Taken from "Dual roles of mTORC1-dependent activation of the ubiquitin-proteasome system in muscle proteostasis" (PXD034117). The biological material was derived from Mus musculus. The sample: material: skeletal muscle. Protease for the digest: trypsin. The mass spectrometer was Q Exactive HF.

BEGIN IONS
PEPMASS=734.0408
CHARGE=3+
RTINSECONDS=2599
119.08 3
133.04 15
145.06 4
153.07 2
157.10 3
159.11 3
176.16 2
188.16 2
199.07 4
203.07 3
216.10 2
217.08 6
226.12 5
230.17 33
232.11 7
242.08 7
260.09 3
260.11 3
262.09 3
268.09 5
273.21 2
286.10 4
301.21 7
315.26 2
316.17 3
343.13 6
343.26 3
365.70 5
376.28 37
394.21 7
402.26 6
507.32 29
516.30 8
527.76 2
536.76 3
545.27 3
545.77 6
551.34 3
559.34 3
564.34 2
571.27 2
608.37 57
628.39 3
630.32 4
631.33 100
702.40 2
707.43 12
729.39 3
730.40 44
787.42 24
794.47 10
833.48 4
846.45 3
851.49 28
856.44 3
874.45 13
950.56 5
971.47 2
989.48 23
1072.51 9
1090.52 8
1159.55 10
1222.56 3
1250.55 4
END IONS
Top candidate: [TMT6plex]-ATNDVGSDTC[Carbamidomethyl]VGSVTMK[TMT6plex]
Reliability: confident
Modified residues: a TMT 6/10/11-plex tag on the N-terminus, carbamidomethylation on C10 and a TMT 6/10/11-plex tag on K17
Molecular formula: C84[13C]8H156N22[15N]2O33S2
Precursor error: +4.0 ppm
Share of listed intensity explained: 85%
Bond coverage: 16 of 16
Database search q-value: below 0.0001
Organism: Mus musculus
Neutral mass: 2199.101 Da
Peak annotations: y1 +K[TMT6plex] (376.28) | y2 +M (507.32) | y3 +T (608.37) | y4 +V (707.43) | y5 +S (794.47) | y6 +G (851.49) | y7 +V (950.56) | b1 +[TMT6plex]-A (301.21) | b2 +T (402.26) | b3 +N (516.30) | b4 +D (631.33) | b5 +V (730.40) | b6 +G (787.42) | b7 +S (874.45) | b8 +D (989.48) | b9 +T (1090.52) | b10 +C[Carbamidomethyl] (1250.55) | y6-H2O (833.48) | b7-H2O (856.44) | b8-H2O (971.47) | b9-H2O (1072.51) | a1 (273.21) | a5 (702.40) | a7 (846.45) | a10 (1222.56) | internal GS (145.06) | internal VG (157.10) | internal DT-H2O (199.07) | internal SD (203.07) | internal TN (216.10) | internal DT (217.08) | internal C[Carbamidomethyl]V-CO (232.11) | internal GSD-H2O (242.08) | internal GSD (260.09) | internal C[Carbamidomethyl]V (260.11) | internal TC[Carbamidomethyl] (262.09) | imm C(cam) (133.04) | tag ion (230.17)